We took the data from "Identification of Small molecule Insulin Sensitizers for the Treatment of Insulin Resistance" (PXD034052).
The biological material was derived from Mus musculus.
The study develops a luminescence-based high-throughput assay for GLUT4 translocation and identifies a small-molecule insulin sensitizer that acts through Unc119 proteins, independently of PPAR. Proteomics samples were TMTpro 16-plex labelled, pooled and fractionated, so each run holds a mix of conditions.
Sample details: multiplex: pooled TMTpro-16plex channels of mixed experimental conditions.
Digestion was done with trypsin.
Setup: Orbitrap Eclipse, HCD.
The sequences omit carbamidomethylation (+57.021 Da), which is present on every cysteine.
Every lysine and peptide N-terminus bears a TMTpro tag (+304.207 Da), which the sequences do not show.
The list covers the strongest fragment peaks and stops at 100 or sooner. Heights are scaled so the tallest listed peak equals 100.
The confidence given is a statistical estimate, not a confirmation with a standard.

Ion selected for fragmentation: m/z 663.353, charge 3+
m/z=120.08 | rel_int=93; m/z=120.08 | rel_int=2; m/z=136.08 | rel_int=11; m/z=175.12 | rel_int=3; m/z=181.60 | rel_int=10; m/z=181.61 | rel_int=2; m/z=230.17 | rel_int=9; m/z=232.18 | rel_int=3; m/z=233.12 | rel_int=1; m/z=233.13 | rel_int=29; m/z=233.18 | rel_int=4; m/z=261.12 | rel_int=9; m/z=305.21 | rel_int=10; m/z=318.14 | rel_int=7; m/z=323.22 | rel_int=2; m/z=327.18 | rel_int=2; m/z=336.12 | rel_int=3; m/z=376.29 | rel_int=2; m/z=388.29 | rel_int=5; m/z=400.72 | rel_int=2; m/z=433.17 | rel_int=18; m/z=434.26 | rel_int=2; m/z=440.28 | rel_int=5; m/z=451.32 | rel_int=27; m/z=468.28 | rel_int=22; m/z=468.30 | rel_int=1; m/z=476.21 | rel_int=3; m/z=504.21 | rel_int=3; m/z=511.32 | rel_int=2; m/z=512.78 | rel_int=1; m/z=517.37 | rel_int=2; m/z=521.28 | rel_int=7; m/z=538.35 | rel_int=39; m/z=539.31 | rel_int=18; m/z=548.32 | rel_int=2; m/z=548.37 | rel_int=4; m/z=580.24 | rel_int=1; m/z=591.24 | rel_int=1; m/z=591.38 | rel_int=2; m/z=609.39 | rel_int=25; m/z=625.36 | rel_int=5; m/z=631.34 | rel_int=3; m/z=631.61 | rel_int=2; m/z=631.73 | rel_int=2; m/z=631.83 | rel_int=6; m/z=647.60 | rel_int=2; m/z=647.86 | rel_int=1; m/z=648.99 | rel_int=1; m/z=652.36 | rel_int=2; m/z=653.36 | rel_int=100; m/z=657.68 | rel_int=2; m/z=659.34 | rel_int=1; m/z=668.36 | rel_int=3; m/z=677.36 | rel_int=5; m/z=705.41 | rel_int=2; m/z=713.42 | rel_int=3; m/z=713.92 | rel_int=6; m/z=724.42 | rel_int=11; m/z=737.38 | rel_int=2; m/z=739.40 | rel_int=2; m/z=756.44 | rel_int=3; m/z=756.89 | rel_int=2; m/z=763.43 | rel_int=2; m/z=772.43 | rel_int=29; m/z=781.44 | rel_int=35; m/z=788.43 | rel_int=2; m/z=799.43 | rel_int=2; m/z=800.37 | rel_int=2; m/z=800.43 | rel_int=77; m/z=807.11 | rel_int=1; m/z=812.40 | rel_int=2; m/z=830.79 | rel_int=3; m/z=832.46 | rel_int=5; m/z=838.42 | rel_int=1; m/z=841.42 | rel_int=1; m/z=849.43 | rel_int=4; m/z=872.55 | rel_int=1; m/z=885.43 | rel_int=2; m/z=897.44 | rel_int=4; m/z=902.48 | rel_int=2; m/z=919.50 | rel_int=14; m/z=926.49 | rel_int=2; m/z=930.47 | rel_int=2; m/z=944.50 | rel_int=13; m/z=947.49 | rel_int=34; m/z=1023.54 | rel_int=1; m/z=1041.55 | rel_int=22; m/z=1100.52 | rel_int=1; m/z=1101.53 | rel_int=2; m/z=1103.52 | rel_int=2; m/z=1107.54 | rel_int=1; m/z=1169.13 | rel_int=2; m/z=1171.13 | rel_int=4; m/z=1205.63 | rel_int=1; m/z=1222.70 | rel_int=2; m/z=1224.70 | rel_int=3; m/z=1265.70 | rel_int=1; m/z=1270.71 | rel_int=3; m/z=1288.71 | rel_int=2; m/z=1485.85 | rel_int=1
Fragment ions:
- 120.08: imm F
- 136.08: imm Y
- 233.13: int PY-CO
- 261.12: int PY
- 305.21: whole tag
- 318.14: int PYG
- 336.12: int YGD
- 433.17: int PYGD
- 440.28: a1
- 451.32: y1
- 468.28: b1
- 504.21: int PYGDA
- 511.32: a2
- 521.28: y7++
- 538.35: y2
- 539.31: b2
- 591.24: int PYGDAS
- 591.38: y3-H2O
- 609.39: y3
- 625.36: a3
- 653.36: b3
- 659.34: y9-H2O++
- 724.42: y4
- 763.43: y5-H2O
- 772.43: a4
- 781.44: y5
- 800.43: b4
- 919.50: a5
- 926.49: y6-H2O
- 930.47: b5-NH3
- 944.50: y6
- 947.49: b5
- 1023.54: y7-H2O
- 1041.55: y7
Top candidate: YANFFPYGDASK
P(correct): 0.99
Other contenders: none found
Mods: only the fixed ones; Elemental formula: C82[13C]14H136N16[15N]4O25; Calculated monoisotopic mass: 1987.0337 Da; Share of listed intensity explained: 80%; Backbone bonds with an ion: 11 of 11; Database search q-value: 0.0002; Termini: one end was not made by the enzyme; Residues the ladder does not order: none